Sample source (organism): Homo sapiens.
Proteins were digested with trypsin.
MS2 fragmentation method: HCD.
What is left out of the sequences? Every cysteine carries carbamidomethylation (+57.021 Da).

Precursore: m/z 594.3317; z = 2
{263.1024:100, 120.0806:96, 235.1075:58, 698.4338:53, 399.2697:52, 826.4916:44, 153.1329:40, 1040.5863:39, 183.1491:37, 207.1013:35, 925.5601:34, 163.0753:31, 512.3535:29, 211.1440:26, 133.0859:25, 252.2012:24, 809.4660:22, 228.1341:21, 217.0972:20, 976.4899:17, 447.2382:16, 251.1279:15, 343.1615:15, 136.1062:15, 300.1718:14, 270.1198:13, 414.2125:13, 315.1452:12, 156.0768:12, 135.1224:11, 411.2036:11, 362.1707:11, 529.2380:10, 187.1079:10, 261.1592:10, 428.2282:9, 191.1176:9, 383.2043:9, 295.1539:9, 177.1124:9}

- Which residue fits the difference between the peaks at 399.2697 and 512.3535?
  The step is 113.0838; leucine or isoleucine (L/I) has residue mass 113.0841 and matches it.

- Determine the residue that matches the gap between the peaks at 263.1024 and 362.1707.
  Gap: 99.0683 | Match: valine (V) | Residue mass: 99.0684

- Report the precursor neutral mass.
  The m/z less the proton mass (1.00728), all multiplied by 2, is 1186.649 Da.

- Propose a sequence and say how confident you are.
  FDVQWIFVK(+6) (very high, 99%)

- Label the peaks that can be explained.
  153.1329 [y1+]; 252.2012 [y2+]; 399.2697 [y3+]; 512.3535 [y4+]; 698.4338 [y5+]; 826.4916 [y6+]; 925.5601 [y7+]; 1040.5863 [y8+]; 263.1024 [b2+]; 362.1707 [b3+]; 135.1224 [y1-H2O+]; 136.1062 [y1-NH3+]; 809.4660 [y6-NH3+]; 235.1075 [a2+]; 228.1341 [internal-VQ]; 261.1592 [internal-IF]; 300.1718 [internal-WI]; 315.1452 [internal-QW]; 343.1615 [internal-DVQ]; 414.2125 [internal-VQW]; 428.2282 [internal-QWI]; 447.2382 [internal-WIF]; 529.2380 [internal-DVQW]; 120.0806 [imm F]

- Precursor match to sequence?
  The m/z should be 594.3314 in theory, so the error is +0.5 ppm.